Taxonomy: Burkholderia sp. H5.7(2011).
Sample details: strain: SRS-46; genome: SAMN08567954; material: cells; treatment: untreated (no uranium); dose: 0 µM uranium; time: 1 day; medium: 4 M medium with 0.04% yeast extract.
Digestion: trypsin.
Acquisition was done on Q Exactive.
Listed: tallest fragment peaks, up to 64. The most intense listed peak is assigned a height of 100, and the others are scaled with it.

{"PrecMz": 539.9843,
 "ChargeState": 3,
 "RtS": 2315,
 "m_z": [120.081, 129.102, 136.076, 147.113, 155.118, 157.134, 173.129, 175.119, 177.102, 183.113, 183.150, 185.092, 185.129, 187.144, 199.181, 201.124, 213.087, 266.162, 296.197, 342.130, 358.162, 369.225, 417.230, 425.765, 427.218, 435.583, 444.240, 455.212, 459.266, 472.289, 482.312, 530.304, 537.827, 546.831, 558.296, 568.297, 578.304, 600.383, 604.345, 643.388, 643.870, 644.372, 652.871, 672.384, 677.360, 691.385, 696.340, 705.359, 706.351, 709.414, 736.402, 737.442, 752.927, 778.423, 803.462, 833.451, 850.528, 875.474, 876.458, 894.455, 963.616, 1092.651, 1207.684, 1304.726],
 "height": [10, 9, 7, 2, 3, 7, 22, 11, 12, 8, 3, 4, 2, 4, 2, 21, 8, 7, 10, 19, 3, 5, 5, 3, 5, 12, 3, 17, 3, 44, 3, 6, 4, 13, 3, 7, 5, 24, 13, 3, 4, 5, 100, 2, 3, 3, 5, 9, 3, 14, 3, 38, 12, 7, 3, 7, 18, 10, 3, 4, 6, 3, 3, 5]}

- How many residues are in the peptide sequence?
  A total of 14 residues.

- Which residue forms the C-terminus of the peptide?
  Arginine, written R.

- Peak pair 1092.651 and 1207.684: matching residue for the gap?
  For a gap of 115.033, the match is aspartate (D), with residue mass 115.027.

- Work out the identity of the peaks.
  173.129 a2+, 175.119 y1+, 183.113 b2-H2O+, 185.092 internal PD-CO, 201.124 b2+, 213.087 internal PD, 266.162 internal HK, 296.197 b3-H2O+, 342.130 internal PDE, 358.162 internal DEL, 369.225 y6++, 425.765 y7++, 435.583 y11+++, 455.212 internal LPDE, 472.289 y4+, 482.312 y8++, 537.827 y9-H2O++, 546.831 y9++, 568.297 internal PDELL, 600.383 y5+, 604.345 y10++, 643.870 y11-H2O++, 644.372 y11-H2O++ 13C, 652.871 y11++, 705.359 internal PDELLH, 709.414 y12++, 737.442 y6+, 752.927 y13++, 850.528 y7+, 963.616 y8+, 1092.651 y9+, 1207.684 y10+, 1304.726 y11+

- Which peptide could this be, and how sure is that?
  LSLPDELLHKPLSR
Chance of being right: 99%